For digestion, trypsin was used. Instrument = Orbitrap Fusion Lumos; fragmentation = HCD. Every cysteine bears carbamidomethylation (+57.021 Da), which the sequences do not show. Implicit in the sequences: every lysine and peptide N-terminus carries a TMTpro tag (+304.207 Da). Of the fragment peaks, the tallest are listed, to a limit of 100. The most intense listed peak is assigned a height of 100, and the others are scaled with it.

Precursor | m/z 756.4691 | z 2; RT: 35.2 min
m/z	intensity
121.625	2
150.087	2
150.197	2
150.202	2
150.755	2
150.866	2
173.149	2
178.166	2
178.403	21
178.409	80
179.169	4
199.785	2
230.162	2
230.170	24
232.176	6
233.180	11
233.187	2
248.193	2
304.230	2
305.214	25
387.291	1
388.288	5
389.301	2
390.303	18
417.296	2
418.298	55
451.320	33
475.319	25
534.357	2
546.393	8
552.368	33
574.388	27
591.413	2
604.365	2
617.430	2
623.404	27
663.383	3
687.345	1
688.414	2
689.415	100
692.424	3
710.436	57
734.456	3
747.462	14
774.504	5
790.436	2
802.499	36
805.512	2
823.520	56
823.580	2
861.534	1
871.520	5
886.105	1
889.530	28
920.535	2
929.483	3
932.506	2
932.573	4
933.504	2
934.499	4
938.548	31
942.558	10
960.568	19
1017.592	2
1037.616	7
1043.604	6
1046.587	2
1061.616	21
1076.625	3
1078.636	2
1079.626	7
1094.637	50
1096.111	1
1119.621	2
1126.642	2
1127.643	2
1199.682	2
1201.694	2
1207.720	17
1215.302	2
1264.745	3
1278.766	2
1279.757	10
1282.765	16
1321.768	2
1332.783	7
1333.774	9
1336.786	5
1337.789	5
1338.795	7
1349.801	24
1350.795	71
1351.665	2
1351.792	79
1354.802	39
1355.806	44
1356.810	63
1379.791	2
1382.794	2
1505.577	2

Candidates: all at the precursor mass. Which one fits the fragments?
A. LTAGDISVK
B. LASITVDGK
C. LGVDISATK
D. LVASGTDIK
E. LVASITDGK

C fits best. Count of matched b and y ions: 4 for A, 4 for B, 16 for C, 4 for D and 4 for E.

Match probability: 0.99
Peak labels:
tag ion: 305.214
a1: 390.303
b1: 418.298
y1: 451.320
b2: 475.319
y2-H2O: 534.357
a3: 546.393
y2: 552.368
b3: 574.388
y3: 623.404
b4: 689.415
y4-H2O: 692.424
y4: 710.436
p-H2O++: 747.462
a5: 774.504
b5: 802.499
y5-H2O: 805.512
y5: 823.520
a6: 861.534
b6-H2O: 871.520
b6: 889.530
y6-H2O: 920.535
a7: 932.573
y6: 938.548
b7-H2O: 942.558
b7: 960.568
y7: 1037.616
b8-H2O: 1043.604
b8: 1061.616
y8-H2O: 1076.625
y8: 1094.637